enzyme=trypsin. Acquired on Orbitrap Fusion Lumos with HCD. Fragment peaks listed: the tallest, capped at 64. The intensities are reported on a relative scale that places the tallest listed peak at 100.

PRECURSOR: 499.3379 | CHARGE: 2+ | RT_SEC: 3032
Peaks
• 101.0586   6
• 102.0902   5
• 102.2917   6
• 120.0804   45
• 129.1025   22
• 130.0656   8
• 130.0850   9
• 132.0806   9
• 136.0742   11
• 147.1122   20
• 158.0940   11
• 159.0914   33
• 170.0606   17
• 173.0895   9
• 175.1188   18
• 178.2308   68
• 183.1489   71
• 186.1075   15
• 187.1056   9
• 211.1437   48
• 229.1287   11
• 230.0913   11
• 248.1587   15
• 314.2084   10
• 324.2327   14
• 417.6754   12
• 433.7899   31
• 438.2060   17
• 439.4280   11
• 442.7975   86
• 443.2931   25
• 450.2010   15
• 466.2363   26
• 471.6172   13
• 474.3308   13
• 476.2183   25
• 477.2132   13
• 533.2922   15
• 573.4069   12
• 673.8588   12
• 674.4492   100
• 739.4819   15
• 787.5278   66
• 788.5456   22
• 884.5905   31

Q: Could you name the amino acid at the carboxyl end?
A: Lysine [K].

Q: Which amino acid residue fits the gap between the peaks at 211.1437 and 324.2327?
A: Taking the difference yields 113.0890, in agreement with leucine or isoleucine (L/I), residue mass 113.0841.

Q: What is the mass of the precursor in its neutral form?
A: Mass (neutral) 996.661 Da, computed as (m/z − 1.00728) × 2.

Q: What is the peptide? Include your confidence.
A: LPLTVLLTK (confident)

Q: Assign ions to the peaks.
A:
129.1025: y1-H2O
130.0850: y1-NH3
147.1122: y1
183.1489: a2
211.1437: b2
248.1587: y2
314.2084: internal-LTV
324.2327: b3
433.7899: y8-H2O^2
442.7975: y8^2
474.3308: y4
573.4069: y5
674.4492: y6
787.5278: y7
884.5905: y8

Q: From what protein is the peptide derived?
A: Uncharacterized protein (I4F81_008840, A0ACC3C887, Pyropia yezoensis), residues 170 to 178.